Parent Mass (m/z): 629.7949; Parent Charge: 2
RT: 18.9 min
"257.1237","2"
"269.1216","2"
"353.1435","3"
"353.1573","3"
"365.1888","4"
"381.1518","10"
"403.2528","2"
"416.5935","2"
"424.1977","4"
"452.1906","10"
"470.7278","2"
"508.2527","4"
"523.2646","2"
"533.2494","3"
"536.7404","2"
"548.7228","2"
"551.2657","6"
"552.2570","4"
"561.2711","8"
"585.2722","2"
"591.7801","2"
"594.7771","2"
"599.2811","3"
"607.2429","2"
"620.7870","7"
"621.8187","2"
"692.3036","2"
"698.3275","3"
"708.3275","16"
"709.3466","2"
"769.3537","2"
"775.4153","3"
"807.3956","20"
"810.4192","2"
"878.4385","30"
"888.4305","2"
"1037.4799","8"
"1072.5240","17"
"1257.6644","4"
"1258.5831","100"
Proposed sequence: ADGHAVFAGEER
Probability: 99%
Modified residues: none | Elemental formula: C53H79N17O19 | Theoretical neutral mass: 1257.5738 Da | Cleavages seen: 7 of 11 | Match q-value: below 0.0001 | Source protein: Sulfur carrier protein FdhD (fdhD, A0A0H3C7T3) | Precursor neutral mass: 1257.575 Da | Order taken from the database: A1-D2, G9-R12
What each peak is: 1258.5831 precursor, 878.4385 y8, 807.3956 y7, 1072.5240 y10, 708.3275 y6, 452.1906 b5, 381.1518 b4, 561.2711 y5, 620.7870 precursor-H2O²⁺, 551.2657 b6, 424.1977 a5, 508.2527 y9²⁺, 533.2494 b6-H2O, 353.1573 a4, 698.3275 b7, 769.3537 b8, 585.2722 y11-H2O²⁺, 523.2646 a6

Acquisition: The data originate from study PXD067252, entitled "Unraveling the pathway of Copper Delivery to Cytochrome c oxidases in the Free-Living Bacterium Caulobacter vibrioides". The sample was sourced from Caulobacter vibrioides NA1000. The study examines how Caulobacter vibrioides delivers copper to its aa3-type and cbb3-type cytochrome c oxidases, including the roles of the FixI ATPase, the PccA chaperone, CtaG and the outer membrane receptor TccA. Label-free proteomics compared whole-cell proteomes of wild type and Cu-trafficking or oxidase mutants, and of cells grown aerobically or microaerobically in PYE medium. Experimental condition: strain: NA1000; material: whole cells. Digestion enzyme: trypsin. Source instrument: timsTOF Pro.